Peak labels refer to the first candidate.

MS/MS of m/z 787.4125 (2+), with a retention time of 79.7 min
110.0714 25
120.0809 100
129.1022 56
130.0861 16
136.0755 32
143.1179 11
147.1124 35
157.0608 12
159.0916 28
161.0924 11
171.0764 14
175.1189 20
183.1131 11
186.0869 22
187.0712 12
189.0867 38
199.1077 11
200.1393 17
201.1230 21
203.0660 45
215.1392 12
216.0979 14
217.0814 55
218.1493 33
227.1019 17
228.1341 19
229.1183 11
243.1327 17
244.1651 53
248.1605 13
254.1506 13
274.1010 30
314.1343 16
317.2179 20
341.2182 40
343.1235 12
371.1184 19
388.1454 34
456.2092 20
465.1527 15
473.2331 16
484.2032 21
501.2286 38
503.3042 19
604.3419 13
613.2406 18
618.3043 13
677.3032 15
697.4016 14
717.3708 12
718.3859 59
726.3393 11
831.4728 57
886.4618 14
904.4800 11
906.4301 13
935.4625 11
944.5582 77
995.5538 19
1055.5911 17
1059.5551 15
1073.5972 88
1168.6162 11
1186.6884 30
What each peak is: 147.1124 y1, 218.1493 y2, 317.2179 y3, 604.3419 y5, 718.3859 y6, 831.4728 y7, 944.5582 y8, 1073.5972 y9, 1186.6884 y10, 203.0660 b2, 274.1010 b3, 388.1454 b4, 501.2286 b5, 129.1022 y1-H2O, 130.0861 y1-NH3, 200.1393 y2-H2O, 201.1230 y2-NH3, 1055.5911 y9-H2O, 371.1184 b4-NH3, 484.2032 b5-NH3, 613.2406 b6-NH3, 473.2331 a5, 186.0869 int. AN, 187.0712 int. DA, 215.1392 int. LE-CO, 216.0979 int. NT, 228.1341 int. NL, 243.1327 int. LE, 341.2182 int. LIN, 159.0916 W immonium
Interpretation: SDANLELINTWVAK
Conf.: near certain
Runners-up: n/a
Chemical formula: C70H112N18O23; Explained intensity: 57%; Termini: one end was not made by the enzyme

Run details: The specimen is from Homo sapiens. Recorded for this sample: material: depleted plasma; treatment: adalimumab; clinical group: axial spondyloarthritis, non-responder. Proteolytic enzyme: trypsin. Instrument: Q Exactive HF.